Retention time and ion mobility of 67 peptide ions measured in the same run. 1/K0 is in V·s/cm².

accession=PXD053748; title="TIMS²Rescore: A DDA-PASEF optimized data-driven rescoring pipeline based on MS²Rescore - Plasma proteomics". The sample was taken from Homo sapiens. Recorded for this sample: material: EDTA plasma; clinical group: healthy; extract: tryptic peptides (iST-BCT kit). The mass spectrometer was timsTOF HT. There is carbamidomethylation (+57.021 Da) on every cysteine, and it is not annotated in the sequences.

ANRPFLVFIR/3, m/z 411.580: 27.9 min, 1/K0 0.731
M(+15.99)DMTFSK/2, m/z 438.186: 14.6 min, 1/K0 0.749
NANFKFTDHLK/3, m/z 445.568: 18.0 min, 1/K0 0.762
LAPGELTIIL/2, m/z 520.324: 33.5 min, 1/K0 0.839
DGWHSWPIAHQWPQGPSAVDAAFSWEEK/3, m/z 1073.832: 31.6 min, 1/K0 1.070
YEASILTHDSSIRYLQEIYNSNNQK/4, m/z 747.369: 28.1 min, 1/K0 0.883
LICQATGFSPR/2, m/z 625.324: 20.0 min, 1/K0 0.917
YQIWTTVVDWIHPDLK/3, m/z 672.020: 32.7 min, 1/K0 0.898
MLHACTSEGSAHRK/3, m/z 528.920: 7.7 min, 1/K0 0.824
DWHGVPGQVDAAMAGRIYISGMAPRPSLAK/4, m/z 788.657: 28.9 min, 1/K0 1.007
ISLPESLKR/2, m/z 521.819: 19.8 min, 1/K0 0.903
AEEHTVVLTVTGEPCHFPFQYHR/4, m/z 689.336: 25.7 min, 1/K0 0.916
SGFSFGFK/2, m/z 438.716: 26.6 min, 1/K0 0.761
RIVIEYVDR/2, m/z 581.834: 19.9 min, 1/K0 0.910
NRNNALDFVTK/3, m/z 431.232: 19.4 min, 1/K0 0.708
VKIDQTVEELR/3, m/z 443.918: 20.0 min, 1/K0 0.747
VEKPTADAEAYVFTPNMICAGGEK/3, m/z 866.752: 27.4 min, 1/K0 0.949
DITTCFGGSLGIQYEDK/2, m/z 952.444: 28.8 min, 1/K0 1.141
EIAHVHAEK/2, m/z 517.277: 8.1 min, 1/K0 0.847
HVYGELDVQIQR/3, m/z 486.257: 21.1 min, 1/K0 0.792
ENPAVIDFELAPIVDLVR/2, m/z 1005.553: 33.7 min, 1/K0 1.171
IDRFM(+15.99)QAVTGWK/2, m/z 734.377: 21.4 min, 1/K0 1.011
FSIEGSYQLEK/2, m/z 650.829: 24.0 min, 1/K0 0.935
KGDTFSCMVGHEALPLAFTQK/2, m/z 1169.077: 28.0 min, 1/K0 1.251
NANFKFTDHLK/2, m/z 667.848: 18.0 min, 1/K0 0.986
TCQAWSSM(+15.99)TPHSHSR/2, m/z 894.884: 10.4 min, 1/K0 1.116
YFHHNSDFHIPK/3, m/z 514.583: 16.1 min, 1/K0 0.822
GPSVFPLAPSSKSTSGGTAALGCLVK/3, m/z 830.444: 29.1 min, 1/K0 1.012
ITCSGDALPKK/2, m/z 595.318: 11.7 min, 1/K0 0.907
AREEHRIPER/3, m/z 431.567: 7.6 min, 1/K0 0.756
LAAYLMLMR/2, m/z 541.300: 30.9 min, 1/K0 0.913
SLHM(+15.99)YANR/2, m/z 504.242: 8.8 min, 1/K0 0.830
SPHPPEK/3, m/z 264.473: 7.1 min, 1/K0 0.624
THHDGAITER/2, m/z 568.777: 7.0 min, 1/K0 0.857
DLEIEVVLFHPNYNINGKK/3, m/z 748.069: 31.2 min, 1/K0 0.965
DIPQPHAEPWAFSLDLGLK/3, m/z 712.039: 32.2 min, 1/K0 0.884
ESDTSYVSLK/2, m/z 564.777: 17.9 min, 1/K0 0.877
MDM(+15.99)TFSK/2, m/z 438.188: 12.5 min, 1/K0 0.771
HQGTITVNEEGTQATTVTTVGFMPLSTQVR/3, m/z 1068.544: 29.1 min, 1/K0 1.116
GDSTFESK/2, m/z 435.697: 9.1 min, 1/K0 0.747
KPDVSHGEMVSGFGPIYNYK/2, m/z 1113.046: 23.9 min, 1/K0 1.207
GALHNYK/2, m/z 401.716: 7.8 min, 1/K0 0.765
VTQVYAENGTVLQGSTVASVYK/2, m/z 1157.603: 25.3 min, 1/K0 1.249
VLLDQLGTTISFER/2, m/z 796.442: 31.4 min, 1/K0 1.063
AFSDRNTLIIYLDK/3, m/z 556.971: 27.8 min, 1/K0 0.786
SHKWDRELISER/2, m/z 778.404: 14.8 min, 1/K0 1.035
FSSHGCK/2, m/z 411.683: 3.8 min, 1/K0 0.737
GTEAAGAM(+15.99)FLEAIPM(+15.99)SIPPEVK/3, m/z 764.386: 31.6 min, 1/K0 1.004
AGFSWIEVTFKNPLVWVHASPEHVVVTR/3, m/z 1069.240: 32.1 min, 1/K0 1.174
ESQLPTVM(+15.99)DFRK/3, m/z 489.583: 20.6 min, 1/K0 0.784
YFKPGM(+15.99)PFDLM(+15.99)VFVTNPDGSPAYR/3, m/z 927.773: 31.5 min, 1/K0 0.987
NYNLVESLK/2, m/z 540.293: 23.7 min, 1/K0 0.885
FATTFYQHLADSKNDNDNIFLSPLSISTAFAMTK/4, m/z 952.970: 32.7 min, 1/K0 0.971
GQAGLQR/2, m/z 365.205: 8.1 min, 1/K0 0.735
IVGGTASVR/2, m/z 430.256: 11.9 min, 1/K0 0.766
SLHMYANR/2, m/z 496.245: 12.4 min, 1/K0 0.827
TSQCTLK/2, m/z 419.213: 8.0 min, 1/K0 0.769
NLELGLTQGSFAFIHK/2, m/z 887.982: 30.8 min, 1/K0 1.172
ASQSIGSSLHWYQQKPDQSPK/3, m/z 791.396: 19.9 min, 1/K0 0.989
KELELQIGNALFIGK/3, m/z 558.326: 30.5 min, 1/K0 0.841
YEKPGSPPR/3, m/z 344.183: 9.1 min, 1/K0 0.721
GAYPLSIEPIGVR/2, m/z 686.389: 28.9 min, 1/K0 0.962
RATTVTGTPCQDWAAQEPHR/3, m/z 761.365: 16.8 min, 1/K0 0.961
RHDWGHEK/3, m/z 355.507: 5.4 min, 1/K0 0.665
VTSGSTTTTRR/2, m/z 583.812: 5.1 min, 1/K0 0.893
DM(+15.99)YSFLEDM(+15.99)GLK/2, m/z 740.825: 27.0 min, 1/K0 0.992
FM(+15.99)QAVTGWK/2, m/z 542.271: 19.4 min, 1/K0 0.834